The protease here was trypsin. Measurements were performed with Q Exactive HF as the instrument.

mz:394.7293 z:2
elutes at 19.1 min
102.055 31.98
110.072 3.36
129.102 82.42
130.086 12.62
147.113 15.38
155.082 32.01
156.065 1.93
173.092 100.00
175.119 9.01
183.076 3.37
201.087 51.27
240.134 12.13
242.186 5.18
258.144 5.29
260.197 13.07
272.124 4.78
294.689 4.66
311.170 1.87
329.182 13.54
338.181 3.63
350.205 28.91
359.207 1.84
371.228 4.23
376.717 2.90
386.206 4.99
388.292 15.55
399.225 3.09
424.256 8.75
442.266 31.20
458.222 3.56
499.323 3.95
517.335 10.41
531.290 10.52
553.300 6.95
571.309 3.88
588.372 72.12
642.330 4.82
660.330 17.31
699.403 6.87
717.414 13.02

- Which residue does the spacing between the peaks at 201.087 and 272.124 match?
  The observed gap, 71.037, agrees with the residue mass of alanine (A), 71.037.

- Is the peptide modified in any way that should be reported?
  None.

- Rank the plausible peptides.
  AEAEKIK
How sure: 99%

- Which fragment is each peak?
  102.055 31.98 Imm-E
110.072 3.36 ?
129.102 82.42 y1-H2O
130.086 12.62 y1-NH3
147.113 15.38 y1
155.082 32.01 ?
156.065 1.93 ?
173.092 100.00 a2
175.119 9.01 ?
183.076 3.37 b2-H2O
201.087 51.27 b2
240.134 12.13 int EK-H2O
242.186 5.18 y2-H2O
258.144 5.29 int EK
260.197 13.07 y2
272.124 4.78 b3
294.689 4.66 y5++
311.170 1.87 int AEK-H2O
329.182 13.54 int AEK
338.181 3.63 ?
350.205 28.91 y6-H2O++
359.207 1.84 y6++
371.228 4.23 int EKI
376.717 2.90 ?
386.206 4.99 ?
388.292 15.55 y3
399.225 3.09 ?
424.256 8.75 ?
442.266 31.20 int AEKI
458.222 3.56 int EAEK
499.323 3.95 y4-H2O
517.335 10.41 y4
531.290 10.52 ?
553.300 6.95 ?
571.309 3.88 ?
588.372 72.12 y5
642.330 4.82 ?
660.330 17.31 ?
699.403 6.87 y6-H2O
717.414 13.02 y6

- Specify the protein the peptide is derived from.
  Large ribosomal subunit protein bL12m (MRPL12, P52815), residues 179 to 185.